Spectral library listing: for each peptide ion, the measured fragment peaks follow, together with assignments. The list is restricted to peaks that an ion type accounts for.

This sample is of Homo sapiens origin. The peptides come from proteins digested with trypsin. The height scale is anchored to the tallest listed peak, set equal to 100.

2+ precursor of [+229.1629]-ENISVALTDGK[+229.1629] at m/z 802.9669
230.17: 100 = tag ion / 433.30: 89 = y2 / 473.26: 39 = b2 / 673.37: 35 = b4 / 359.21: 16 = b1 / 586.33: 16 = b3 /
843.48: 14 = b6 / 833.49: 14 = y6 / 649.37: 13 = y4 / 558.34: 13 = a3 / 331.22: 12 = a1 / 376.28: 12 = y1 /
772.43: 10 = b5 / 755.42: 9 = b5-NH3
Reliability: 0.99

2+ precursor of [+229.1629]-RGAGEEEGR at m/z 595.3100
232.14: 100 = y2 / 586.80: 69 = precursor-NH3^2 / 804.35: 38 = y8 / 175.12: 36 = y1 / 361.18: 24 = y3 / 158.09: 24 = y1-NH3 /
230.17: 20 = tag ion / 930.48: 19 = a7 / 112.09: 17 = imm R-NH3 / 683.37: 17 = b5-NH3 / 829.44: 16 = b6 / 700.39: 16 = b5 /
215.11: 15 = y2-NH3 / 812.41: 15 = b6-NH3 / 958.48: 14 = b7 / 386.27: 14 = b1 / 490.23: 14 = y4 / 801.44: 12 = a6 /
941.45: 10 = b7-NH3 / 554.32: 9 = b4-NH3 / 102.06: 8 = imm E / 497.30: 7 = b3-NH3 / 672.40: 7 = a5 / 586.30: 7 = precursor-H2O^2 /
479.74: 6 = b7^2
Reliability: 0.99

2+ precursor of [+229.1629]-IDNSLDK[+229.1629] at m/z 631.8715
230.17: 100 = tag ion / 376.28: 63 = y1 / 458.28: 42 = b2 / 887.47: 25 = b6 / 315.26: 22 = a1 / 805.46: 19 = y5 /
920.49: 18 = y6 / 343.25: 17 = b1 / 659.36: 13 = b4 / 491.30: 12 = y2 / 572.32: 11 = b3 / 691.42: 10 = y4 /
772.44: 7 = b5 / 604.39: 6 = y3 / 788.44: 4 = y5-NH3 / 544.33: 3 = a3 / 870.44: 2 = b6-NH3 / 641.34: 1 = b4-H2O
Reliability: 0.98

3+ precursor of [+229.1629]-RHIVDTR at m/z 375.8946
276.17: 100 = y2 / 506.30: 29 = b2-NH3 / 110.07: 25 = imm H / 175.12: 22 = y1 / 425.76: 14 = b5^2 / 158.09: 11 = y1-NH3 /
490.26: 9 = y4 / 112.09: 9 = imm R-NH3 / 230.17: 9 = tag ion / 259.14: 8 = y2-NH3 / 386.27: 6 = b1 / 262.17: 6 = b2^2 /
223.16: 6 = int. HI-CO / 391.19: 6 = y3 / 603.35: 6 = y5 / 253.66: 5 = b2-NH3^2 / 318.71: 4 = b3^2 / 619.39: 4 = b3-NH3 /
368.25: 4 = b4^2 / 193.64: 3 = b1^2 / 251.15: 3 = int. HI
Reliability: 0.99